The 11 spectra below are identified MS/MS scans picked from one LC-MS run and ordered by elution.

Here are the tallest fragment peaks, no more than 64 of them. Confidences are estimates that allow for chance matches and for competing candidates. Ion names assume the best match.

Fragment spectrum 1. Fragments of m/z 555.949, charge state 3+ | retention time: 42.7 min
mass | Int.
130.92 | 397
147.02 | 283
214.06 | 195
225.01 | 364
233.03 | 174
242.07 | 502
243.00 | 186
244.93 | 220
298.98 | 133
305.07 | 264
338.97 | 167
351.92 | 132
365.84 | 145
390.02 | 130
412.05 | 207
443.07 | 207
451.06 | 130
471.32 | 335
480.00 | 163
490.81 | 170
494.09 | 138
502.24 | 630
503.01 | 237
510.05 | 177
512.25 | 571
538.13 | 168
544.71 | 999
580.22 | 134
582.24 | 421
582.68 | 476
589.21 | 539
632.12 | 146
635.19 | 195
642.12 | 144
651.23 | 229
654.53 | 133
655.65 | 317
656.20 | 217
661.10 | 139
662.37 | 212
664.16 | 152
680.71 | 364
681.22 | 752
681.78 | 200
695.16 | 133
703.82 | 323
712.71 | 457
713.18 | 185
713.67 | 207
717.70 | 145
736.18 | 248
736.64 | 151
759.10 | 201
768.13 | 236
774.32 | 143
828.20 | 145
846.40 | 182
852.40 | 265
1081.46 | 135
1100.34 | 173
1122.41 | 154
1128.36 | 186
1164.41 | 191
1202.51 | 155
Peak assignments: 147.02 -> y1 +K | 305.07 -> y3 +AS | 661.10 -> y6 +KEV | 582.68 -> y11^2 | 655.65 -> y12^2 +M[+15.9949] | 712.71 -> y13^2 +N | 242.07 -> b2 +LQ | 759.10 -> b7 | 632.12 -> b11^2 | 681.22 -> b12^2 +V | 225.01 -> b2-NH3 | 214.06 -> a2
Matches: {"LQNM[+15.9949]GAQM[+15.9949]VKEVASK": 0.95}
Elemental formula: C68H120N20O24S2 | Theoretical neutral mass: 1664.8226 Da | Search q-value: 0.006 | Measured neutral mass: 1664.825 Da

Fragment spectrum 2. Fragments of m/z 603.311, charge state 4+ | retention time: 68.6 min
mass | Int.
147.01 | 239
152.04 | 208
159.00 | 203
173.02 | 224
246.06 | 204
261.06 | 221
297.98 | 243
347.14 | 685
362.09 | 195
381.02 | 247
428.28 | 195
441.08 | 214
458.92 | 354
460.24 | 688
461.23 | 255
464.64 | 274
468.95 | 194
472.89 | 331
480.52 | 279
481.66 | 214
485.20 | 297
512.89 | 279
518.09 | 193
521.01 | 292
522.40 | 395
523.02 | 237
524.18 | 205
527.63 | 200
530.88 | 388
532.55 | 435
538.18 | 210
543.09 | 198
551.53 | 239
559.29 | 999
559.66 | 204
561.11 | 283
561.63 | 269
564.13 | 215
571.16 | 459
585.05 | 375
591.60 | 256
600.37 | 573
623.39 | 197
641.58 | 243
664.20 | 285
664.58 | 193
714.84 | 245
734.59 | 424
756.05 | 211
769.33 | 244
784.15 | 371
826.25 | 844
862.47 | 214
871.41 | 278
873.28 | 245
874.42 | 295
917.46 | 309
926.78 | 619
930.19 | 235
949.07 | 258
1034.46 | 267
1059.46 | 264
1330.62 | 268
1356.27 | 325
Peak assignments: 347.14 -> y3 +ATR | 460.24 -> y4 +L | 559.29 -> y5 +V | 873.28 -> y9 | 600.37 -> b12^2 | 664.20 -> b14^2 +GA | 769.33 -> b16^2 +PL | 532.55 -> b17^3 +G | 826.25 -> b18^2 +G | 551.53 -> b18^3 | 926.78 -> b20^2 +AE | 917.46 -> b20-H2O^2 | 1034.46 -> a11 | 461.23 -> y4 13C
Matches: {"GAPNKEGGHDVHGAPLGGAEVLATR": 0.90}
Elemental formula: C102H164N34O34 | Theoretical neutral mass: 2409.2149 Da | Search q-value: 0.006 | Measured neutral mass: 2409.215 Da

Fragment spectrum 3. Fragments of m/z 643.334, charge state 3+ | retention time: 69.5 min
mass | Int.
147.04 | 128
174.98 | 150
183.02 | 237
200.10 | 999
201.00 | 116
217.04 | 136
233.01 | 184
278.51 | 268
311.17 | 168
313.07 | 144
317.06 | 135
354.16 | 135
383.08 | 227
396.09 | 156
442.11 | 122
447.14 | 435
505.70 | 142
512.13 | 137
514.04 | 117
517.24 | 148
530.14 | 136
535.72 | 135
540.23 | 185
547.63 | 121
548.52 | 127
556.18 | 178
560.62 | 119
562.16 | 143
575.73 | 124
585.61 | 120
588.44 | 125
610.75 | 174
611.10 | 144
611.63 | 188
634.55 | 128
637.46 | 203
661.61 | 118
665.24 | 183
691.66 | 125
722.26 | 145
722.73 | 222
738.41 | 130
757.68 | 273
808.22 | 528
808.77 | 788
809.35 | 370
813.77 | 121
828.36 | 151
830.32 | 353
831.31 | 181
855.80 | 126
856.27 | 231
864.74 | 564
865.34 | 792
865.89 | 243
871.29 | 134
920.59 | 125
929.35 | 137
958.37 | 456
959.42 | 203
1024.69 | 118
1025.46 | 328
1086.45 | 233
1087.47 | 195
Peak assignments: 174.98 -> y1 +R | 317.06 -> y3 +AA | 517.24 -> y5 +AE | 830.32 -> y8 +NAQ | 958.37 -> y9 +Q | 1086.45 -> y10 +K | 665.24 -> y12^2 +EI | 722.73 -> y13^2 +D | 757.68 -> y14^2 +A | 505.70 -> y14^3 | 808.77 -> y15^2 +T | 865.34 -> y16^2 +L | 929.35 -> y17^2 +Q | 200.10 -> b2 +AQ | 313.07 -> b3 +L | 183.02 -> b2-NH3 | 396.09 -> b4-H2O | 637.46 -> precursor-H2O^3 | 831.31 -> y8 13C | 959.42 -> y9 13C | 1087.47 -> y10 13C
Matches: {"AQLTADEIKQNAQAEAAR": 0.99}
Elemental formula: C79H134N26O30 | Theoretical neutral mass: 1926.9759 Da | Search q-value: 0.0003 | Measured neutral mass: 1926.980 Da

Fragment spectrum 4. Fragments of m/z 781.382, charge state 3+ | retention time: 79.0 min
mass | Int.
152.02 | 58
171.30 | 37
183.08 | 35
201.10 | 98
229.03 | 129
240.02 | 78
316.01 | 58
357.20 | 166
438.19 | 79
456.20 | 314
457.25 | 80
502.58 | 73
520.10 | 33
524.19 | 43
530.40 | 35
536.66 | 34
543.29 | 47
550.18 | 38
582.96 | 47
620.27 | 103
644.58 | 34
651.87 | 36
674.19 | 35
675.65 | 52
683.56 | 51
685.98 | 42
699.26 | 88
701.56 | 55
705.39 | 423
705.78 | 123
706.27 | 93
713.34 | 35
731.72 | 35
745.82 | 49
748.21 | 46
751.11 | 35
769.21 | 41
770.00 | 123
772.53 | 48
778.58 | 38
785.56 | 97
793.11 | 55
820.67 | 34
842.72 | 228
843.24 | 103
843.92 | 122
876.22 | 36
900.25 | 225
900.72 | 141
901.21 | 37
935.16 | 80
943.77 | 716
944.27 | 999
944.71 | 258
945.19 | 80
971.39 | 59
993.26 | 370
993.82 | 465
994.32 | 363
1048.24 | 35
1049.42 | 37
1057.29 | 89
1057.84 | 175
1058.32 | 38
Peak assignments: 620.27 -> y11^2 | 785.56 -> y14^2 +ESD | 842.72 -> y15^2 +D | 900.25 -> y16^2 +D | 944.27 -> y17^2 +S | 993.82 -> y18^2 +V | 1057.84 -> y19^2 +K | 705.39 -> y19^3 | 229.03 -> b2 +VE | 357.20 -> b3 +K | 456.20 -> b4 +V | 543.29 -> b5 +S | 438.19 -> b4-H2O | 971.39 -> b9-H2O | 770.00 -> b14-H2O^2 | 201.10 -> a2 | 457.25 -> b4 13C
Matches: {"VEKVSDDESDAYFATRPLGSR": 0.90}
Elemental formula: C100H156N28O37 | Theoretical neutral mass: 2341.1186 Da | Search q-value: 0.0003 | Measured neutral mass: 2341.124 Da

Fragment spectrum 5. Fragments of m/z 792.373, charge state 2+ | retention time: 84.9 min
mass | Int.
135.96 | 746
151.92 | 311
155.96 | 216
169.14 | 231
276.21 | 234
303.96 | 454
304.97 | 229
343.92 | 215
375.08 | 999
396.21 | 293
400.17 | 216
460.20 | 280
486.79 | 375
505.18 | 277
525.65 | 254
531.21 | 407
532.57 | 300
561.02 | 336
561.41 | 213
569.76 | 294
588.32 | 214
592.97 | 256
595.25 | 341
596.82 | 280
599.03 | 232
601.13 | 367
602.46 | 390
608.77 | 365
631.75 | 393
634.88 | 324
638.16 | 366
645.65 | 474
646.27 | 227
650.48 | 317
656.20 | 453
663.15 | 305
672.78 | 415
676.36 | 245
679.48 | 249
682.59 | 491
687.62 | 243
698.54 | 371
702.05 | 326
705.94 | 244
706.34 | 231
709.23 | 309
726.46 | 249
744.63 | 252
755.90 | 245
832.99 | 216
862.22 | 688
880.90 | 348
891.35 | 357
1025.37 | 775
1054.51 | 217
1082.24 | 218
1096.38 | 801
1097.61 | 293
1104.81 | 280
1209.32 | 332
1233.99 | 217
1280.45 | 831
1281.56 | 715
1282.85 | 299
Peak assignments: 561.02 -> y5 | 676.36 -> y6 +D | 396.21 -> y7^2 +D | 862.22 -> y8 +A | 1025.37 -> y9 +Y | 1096.38 -> y10 +A | 1209.32 -> y11 +L | 1280.45 -> y12 +A | 303.96 -> b3 +M[+15.9949]GV | 375.08 -> b4 +A | 460.20 -> a5 | 135.96 -> Imm-Y | 1281.56 -> y12 13C
Matches: {"M[+15.9949]GVALAYADDVDTAR": 0.99}
Elemental formula: C66H106N18O25S | Theoretical neutral mass: 1582.7297 Da | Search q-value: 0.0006 | Measured neutral mass: 1582.731 Da

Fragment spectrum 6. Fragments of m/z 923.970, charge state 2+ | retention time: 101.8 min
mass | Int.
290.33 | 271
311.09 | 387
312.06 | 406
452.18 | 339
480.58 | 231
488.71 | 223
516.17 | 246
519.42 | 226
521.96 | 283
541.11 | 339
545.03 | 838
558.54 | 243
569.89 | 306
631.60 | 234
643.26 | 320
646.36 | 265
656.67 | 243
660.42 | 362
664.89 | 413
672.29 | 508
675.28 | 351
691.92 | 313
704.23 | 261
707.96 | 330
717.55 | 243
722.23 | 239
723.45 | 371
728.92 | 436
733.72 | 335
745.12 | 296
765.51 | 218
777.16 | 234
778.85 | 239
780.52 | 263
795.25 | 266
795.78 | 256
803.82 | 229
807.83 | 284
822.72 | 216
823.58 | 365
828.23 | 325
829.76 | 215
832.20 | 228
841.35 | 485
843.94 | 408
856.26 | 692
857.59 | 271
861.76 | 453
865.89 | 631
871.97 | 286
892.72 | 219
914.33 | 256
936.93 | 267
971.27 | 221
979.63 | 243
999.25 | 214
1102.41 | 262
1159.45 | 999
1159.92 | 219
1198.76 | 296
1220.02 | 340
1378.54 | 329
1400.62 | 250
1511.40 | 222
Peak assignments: 545.03 -> y5 | 1102.41 -> y10 | 1159.45 -> y11 +G | 832.20 -> y15^2 | 745.12 -> b7 | 717.55 -> y13-H2O^2 or a7
Matches: {"IAPNYEGPVVYVPDASR": 0.90}
Elemental formula: C84H127N21O26 | Theoretical neutral mass: 1845.9261 Da | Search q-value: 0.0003 | Measured neutral mass: 1845.925 Da

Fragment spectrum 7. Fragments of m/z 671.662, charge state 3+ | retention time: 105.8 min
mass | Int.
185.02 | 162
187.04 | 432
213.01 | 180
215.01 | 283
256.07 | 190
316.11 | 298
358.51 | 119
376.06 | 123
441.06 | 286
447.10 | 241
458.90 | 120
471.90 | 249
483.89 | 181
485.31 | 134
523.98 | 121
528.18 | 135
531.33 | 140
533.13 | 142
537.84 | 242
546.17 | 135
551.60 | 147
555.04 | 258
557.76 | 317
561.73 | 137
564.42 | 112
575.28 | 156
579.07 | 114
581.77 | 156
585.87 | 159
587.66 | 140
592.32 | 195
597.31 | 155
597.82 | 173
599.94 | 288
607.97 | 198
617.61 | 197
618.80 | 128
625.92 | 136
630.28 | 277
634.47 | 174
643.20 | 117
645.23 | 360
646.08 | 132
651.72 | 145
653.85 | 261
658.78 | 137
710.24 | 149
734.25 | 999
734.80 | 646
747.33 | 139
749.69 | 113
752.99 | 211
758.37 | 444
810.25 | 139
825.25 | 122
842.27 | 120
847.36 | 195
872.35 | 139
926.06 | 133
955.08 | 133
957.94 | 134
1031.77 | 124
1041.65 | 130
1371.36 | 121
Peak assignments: 441.06 -> y3 +HER | 645.23 -> y5 +GF | 758.37 -> y6 +L | 734.25 -> y13^2 | 957.94 -> y17^2 | 546.17 -> b5 | 643.20 -> b6 +P | 528.18 -> b10^2 or b5-H2O | 646.08 -> y5 13C
Matches: {"VPDYAPPEGESLLGFHER": 0.90}
Elemental formula: C91H133N23O29 | Theoretical neutral mass: 2011.9640 Da | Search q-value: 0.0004 | Measured neutral mass: 2011.964 Da

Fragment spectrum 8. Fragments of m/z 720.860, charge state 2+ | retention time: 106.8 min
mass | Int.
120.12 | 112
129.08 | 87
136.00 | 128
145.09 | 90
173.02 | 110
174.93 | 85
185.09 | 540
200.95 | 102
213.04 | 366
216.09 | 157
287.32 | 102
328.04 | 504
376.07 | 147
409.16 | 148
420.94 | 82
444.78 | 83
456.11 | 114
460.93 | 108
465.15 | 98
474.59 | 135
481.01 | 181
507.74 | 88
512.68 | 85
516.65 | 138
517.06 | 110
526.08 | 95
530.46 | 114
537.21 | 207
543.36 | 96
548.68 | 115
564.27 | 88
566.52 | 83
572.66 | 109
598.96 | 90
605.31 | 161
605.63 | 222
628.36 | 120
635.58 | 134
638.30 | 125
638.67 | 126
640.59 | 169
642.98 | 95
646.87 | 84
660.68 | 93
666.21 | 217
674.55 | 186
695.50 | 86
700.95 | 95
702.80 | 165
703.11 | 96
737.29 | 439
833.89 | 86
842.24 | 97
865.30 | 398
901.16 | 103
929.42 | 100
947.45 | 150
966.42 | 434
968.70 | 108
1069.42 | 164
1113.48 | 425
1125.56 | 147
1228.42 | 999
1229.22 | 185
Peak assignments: 174.93 -> y1 +R | 409.16 -> y3 +SF | 537.21 -> y4 +Q | 666.21 -> y5 +E | 737.29 -> y6 +A | 865.30 -> y7 +Q | 966.42 -> y8 +T | 1113.48 -> y9 +F | 1228.42 -> y10 +D | 213.04 -> b2 +VL | 328.04 -> b3 +D | 185.09 -> a2 | 120.12 -> Imm-F
Matches: {"VLDFTQAEQSFR": 0.99}
Elemental formula: C64H97N17O21 | Theoretical neutral mass: 1439.7045 Da | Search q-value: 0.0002 | Measured neutral mass: 1439.705 Da

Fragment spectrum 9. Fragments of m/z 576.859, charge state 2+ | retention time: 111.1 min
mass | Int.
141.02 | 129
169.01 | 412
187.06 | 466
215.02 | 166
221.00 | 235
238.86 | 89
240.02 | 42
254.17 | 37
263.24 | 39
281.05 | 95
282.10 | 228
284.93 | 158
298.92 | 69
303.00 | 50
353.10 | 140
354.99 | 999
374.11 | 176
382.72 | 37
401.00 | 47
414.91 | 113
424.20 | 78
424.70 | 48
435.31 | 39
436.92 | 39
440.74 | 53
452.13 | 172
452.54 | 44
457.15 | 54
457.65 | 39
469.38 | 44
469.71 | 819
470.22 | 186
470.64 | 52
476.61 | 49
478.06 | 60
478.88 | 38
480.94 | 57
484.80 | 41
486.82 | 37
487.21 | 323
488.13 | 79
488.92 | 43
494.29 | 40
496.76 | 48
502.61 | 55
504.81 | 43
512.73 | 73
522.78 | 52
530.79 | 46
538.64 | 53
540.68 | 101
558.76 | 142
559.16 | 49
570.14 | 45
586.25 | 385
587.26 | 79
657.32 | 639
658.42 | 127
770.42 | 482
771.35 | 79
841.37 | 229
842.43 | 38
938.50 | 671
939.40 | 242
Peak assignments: 303.00 -> y2 +QR | 374.11 -> y3 +A | 487.21 -> y4 +L | 586.25 -> y5 +V | 657.32 -> y6 +A | 770.42 -> y7 +L | 841.37 -> y8 +A | 938.50 -> y9 +P | 469.71 -> y9^2 | 215.02 -> b2 +TL | 187.06 -> a2 | 488.13 -> y4 13C | 587.26 -> y5 13C | 658.42 -> y6 13C | 771.35 -> y7 13C | 842.43 -> y8 13C | 939.40 -> y9 13C
Matches: {"TLPALAVLAQR": 0.99}
Elemental formula: C52H93N15O14 | Theoretical neutral mass: 1151.7026 Da | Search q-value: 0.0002 | Measured neutral mass: 1151.703 Da

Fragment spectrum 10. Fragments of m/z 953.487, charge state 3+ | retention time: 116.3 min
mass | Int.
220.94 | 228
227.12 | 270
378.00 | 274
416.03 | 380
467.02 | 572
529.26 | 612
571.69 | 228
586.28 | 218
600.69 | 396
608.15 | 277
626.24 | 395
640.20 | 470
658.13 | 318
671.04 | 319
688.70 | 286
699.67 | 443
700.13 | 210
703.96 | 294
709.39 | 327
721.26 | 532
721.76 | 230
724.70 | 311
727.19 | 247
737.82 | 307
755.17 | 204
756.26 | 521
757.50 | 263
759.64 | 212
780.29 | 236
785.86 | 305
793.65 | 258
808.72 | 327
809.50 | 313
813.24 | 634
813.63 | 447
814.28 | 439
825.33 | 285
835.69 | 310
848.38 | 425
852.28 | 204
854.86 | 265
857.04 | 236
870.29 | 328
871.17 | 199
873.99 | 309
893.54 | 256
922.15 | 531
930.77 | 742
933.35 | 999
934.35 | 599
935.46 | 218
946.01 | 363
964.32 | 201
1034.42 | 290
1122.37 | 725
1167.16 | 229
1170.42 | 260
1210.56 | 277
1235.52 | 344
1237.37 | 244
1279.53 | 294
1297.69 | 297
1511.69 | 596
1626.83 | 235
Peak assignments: 933.35 -> y8 | 1034.42 -> y9 +T | 759.64 -> y14^2 | 1279.53 -> y24^2 | 416.03 -> b4 | 529.26 -> b5 +I | 626.24 -> b6 +P | 378.00 -> b7^2 +Q | 586.28 -> b11^2 | 671.04 -> b13^2 +LG | 721.26 -> b14^2 +V | 1511.69 -> b15 +A | 756.26 -> b15^2 | 813.24 -> b16^2 +I | 608.15 -> b6-H2O | 825.33 -> a8 | 934.35 -> y8 13C
Matches: {"GRSDIPQVM[+15.9949]NGLGVAIISTPQGLM[+15.9949]TDR": 0.90}
Elemental formula: C119H204N36O41S2 | Theoretical neutral mass: 2857.4426 Da | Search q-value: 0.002 | Measured neutral mass: 2857.439 Da

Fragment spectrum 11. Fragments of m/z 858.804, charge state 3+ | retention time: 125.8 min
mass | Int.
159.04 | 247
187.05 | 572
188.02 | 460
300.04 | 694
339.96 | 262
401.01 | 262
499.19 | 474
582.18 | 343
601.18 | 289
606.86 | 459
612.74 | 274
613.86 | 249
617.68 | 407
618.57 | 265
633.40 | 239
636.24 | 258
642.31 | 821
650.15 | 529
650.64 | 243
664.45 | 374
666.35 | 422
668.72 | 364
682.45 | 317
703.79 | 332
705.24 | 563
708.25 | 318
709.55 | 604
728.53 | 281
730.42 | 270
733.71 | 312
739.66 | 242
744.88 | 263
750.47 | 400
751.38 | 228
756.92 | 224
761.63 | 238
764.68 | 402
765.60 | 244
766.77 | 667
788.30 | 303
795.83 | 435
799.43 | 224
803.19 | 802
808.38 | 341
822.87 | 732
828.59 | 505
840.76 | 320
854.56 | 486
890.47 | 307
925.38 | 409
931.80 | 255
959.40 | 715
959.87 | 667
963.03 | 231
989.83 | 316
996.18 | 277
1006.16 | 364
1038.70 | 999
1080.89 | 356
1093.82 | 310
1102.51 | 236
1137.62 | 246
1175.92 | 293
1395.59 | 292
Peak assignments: 788.30 -> y7 | 925.38 -> y8 +H | 996.18 -> y9 +A | 959.40 -> y18^2 | 1038.70 -> y20^2 +SA | 1102.51 -> y21^2 +Q | 187.05 -> b2 +SV | 300.04 -> b3 +L | 499.19 -> b5 +AQ | 159.04 -> a2
Matches: {"SVLAQSAPVLTIAQQAAHDNATVIR": 0.90}
Elemental formula: C111H188N34O36 | Theoretical neutral mass: 2573.3925 Da | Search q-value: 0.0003 | Measured neutral mass: 2573.390 Da

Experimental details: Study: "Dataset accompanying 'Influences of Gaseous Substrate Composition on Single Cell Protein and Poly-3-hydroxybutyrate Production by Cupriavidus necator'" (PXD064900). Derived from Cupriavidus necator H16. Sample conditions: strain: H16 (ATCC 17699); material: cell pellet; medium: defined minimal medium DSM 55 modified. Digestion enzyme: trypsin. Instrument for these spectra: Orbitrap Fusion Lumos. The fragment scans are low resolution (about ±0.5 m/z).